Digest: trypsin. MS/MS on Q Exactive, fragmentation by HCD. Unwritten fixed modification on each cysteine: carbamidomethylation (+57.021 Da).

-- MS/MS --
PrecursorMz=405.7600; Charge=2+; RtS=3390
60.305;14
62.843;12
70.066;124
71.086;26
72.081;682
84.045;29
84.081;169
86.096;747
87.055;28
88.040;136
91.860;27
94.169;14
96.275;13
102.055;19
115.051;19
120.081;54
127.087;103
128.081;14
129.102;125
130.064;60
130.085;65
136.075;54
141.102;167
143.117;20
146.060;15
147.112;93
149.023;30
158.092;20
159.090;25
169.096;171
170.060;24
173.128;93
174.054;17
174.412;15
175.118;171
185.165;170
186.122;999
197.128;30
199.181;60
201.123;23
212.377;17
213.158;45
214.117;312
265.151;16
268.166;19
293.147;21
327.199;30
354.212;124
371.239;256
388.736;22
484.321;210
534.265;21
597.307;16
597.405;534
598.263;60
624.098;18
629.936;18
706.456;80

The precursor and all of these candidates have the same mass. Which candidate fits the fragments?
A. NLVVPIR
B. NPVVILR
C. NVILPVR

C - NVILPVR. b and y ions that find a matching peak: 3 for A, 1 for B and 6 for C.

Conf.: strong
Fragment matches:
mz,ion
175.12,y1
371.24,y3
484.32,y4
597.41,y5
214.12,b2
327.20,b3
158.09,y1-NH3
354.21,y3-NH3
87.06,a1
186.12,a2
185.17,int(VI-CO)
197.13,int(PV)
213.16,int(VI)
70.07,immonium P
72.08,immonium V
86.10,immonium L/I